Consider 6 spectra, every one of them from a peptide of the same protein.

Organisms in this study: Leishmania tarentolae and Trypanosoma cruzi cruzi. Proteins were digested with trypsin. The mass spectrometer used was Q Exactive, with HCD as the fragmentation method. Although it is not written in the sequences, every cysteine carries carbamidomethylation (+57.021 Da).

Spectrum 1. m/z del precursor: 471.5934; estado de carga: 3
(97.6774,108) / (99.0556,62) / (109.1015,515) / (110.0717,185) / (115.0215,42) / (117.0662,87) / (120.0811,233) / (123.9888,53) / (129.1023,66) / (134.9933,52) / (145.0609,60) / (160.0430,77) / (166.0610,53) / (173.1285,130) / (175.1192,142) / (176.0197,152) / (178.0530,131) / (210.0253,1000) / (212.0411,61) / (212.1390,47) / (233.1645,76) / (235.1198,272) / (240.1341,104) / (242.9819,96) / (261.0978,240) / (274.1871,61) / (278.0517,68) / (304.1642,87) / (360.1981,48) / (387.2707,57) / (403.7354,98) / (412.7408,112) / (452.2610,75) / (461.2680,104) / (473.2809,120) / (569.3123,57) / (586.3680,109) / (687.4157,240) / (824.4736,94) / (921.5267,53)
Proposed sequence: GSIFSPHTILQGR - 99%
Peak labels: 175.1192 = y1; 360.1981 = y3; 473.2809 = y4; 586.3680 = y5; 687.4157 = y6; 824.4736 = y7; 412.7408 = y7^2+; 921.5267 = y8; 461.2680 = y8^2+; 145.0609 = b2; 403.7354 = y7-18^2+; 452.2610 = y8-18^2+; 569.3123 = y10-18^2+; 240.1341 = b3-18; 117.0662 = a2; 110.0717 = imm H; 120.0811 = imm F

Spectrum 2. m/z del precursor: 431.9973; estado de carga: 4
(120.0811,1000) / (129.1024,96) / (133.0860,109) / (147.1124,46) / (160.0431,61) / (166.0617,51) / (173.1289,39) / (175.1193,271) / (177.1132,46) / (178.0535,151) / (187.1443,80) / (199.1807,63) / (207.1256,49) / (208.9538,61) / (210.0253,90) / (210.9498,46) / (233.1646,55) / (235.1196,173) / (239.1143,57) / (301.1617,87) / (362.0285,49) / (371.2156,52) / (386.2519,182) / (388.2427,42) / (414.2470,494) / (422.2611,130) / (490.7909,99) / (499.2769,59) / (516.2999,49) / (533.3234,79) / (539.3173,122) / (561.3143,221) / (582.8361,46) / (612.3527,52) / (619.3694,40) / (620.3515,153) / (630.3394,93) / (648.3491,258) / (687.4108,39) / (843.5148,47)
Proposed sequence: RGSIFSPHTILQGRR - 99%
Peak labels: 175.1193 = y1; 388.2427 = y3; 516.2999 = y4; 843.5148 = y7; 422.2611 = y7^2+; 490.7909 = y8^2+; 539.3173 = y9^2+; 582.8361 = y10^2+; 301.1617 = b3; 414.2470 = b4; 561.3143 = b5; 648.3491 = b6; 371.2156 = y3-17; 499.2769 = y4-17; 612.3527 = y5-17; 630.3394 = b6-18; 386.2519 = a4; 533.3234 = a5; 620.3515 = a6; 207.1256 = int. PH-28; 235.1196 = int. PH; 239.1143 = int. HT; 120.0811 = imm F

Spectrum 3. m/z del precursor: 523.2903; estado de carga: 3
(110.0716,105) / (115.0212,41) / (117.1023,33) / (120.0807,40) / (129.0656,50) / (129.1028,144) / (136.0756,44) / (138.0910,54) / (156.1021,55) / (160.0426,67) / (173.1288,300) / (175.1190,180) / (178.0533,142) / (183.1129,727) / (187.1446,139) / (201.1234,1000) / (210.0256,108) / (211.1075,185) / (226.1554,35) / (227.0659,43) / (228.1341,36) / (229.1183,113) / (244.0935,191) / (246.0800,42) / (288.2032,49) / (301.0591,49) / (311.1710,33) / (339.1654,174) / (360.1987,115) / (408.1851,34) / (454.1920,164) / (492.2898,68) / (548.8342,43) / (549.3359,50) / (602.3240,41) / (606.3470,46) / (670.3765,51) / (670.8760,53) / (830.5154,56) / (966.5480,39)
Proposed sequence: EVQDIPKRLEGQR - 99%
Peak labels: 175.1190 = y1; 360.1987 = y3; 602.3240 = y5; 492.2898 = y8^2+; 548.8342 = y9^2+; 606.3470 = y10^2+; 670.3765 = y11^2+; 229.1183 = b2; 211.1075 = b2-18; 339.1654 = b3-18; 454.1920 = b4-18; 201.1234 = a2; 226.1554 = int. PK; 228.1341 = int. VQ; 244.0935 = int. QD; 549.3359 = y9^2+ 13C; 670.8760 = y11^2+ 13C

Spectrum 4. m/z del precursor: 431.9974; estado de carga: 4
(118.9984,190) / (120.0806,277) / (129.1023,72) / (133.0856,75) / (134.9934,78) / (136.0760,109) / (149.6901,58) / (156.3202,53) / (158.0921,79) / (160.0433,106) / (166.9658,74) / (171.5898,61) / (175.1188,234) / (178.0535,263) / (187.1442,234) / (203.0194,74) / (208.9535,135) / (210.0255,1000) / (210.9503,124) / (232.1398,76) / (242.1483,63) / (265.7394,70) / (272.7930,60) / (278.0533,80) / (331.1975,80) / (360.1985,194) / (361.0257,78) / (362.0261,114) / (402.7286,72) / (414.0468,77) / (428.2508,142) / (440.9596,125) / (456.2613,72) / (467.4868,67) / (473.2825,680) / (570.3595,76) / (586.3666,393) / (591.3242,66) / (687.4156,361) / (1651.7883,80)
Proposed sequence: RRGSIFSPHTILQGR - 99%
Peak labels: 175.1188 = y1; 232.1398 = y2; 360.1985 = y3; 473.2825 = y4; 586.3666 = y5; 687.4156 = y6; 402.7286 = b7^2+; 158.0921 = y1-17; 120.0806 = imm F

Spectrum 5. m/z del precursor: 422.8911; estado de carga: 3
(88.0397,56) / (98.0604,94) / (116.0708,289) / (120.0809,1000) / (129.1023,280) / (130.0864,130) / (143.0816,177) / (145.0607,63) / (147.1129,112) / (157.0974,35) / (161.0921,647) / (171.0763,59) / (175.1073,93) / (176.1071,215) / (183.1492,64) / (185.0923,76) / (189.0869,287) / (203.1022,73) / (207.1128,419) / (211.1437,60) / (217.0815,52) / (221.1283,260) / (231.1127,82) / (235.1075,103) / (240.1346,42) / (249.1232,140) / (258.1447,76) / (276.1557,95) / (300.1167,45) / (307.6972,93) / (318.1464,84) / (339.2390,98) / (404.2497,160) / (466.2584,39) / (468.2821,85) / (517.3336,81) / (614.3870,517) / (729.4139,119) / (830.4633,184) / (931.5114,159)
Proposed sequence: TSFTTDPLKEK - 99%
Peak labels: 147.1129 = y1; 276.1557 = y2; 404.2497 = y3; 517.3336 = y4; 614.3870 = y5; 307.6972 = y5^2+; 729.4139 = y6; 830.4633 = y7; 931.5114 = y8; 466.2584 = y8^2+; 189.0869 = b2; 129.1023 = y1-18; 130.0864 = y1-17; 258.1447 = y2-18; 171.0763 = b2-18; 318.1464 = b3-18; 161.0921 = a2; 175.1073 = int. TT-28; 183.1492 = int. PL-28; 185.0923 = int. TT-18; 203.1022 = int. TT; 207.1128 = int. SF-28; 211.1437 = int. PL; 217.0815 = int. TD; 221.1283 = int. FT-28; 231.1127 = int. FT-18; 235.1075 = int. SF; 249.1232 = int. FT; 339.2390 = int. PLK; 468.2821 = int. PLKE; 88.0397 = imm D; 120.0809 = imm F

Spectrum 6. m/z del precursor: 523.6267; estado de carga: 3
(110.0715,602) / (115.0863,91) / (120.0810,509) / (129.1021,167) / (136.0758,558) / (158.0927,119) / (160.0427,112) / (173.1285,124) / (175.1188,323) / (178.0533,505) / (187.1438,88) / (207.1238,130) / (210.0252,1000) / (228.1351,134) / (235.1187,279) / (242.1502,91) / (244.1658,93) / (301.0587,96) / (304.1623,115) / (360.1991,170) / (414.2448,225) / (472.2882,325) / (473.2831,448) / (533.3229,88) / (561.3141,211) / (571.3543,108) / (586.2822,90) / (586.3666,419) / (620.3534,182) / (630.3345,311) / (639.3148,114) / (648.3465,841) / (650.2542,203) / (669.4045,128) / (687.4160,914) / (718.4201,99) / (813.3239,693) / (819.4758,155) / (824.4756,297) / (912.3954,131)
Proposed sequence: RGSIFSPHTILQGR - 99%
Peak labels: 175.1188 = y1; 360.1991 = y3; 473.2831 = y4; 586.3666 = y5; 687.4160 = y6; 824.4756 = y7; 414.2448 = b4; 561.3141 = b5; 648.3465 = b6; 158.0927 = y1-17; 669.4045 = y6-18; 630.3345 = b6-18; 533.3229 = a5; 620.3534 = a6; 207.1238 = int. PH-28; 235.1187 = int. PH; 242.1502 = int. LQ; 110.0715 = imm H; 120.0810 = imm F

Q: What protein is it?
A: Uncharacterized protein (LtaPh_0302100, A0A640K950, Leishmania tarentolae).

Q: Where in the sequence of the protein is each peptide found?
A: TSFTTDPLKEK (215-225), EVQDIPKRLEGQR (239-251), RRGSIFSPHTILQGR (443-457), RGSIFSPHTILQGR (444-457), RGSIFSPHTILQGRR (444-458), GSIFSPHTILQGR (445-457).

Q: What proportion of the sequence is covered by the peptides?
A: That is 40 of 486 residues, so 8%.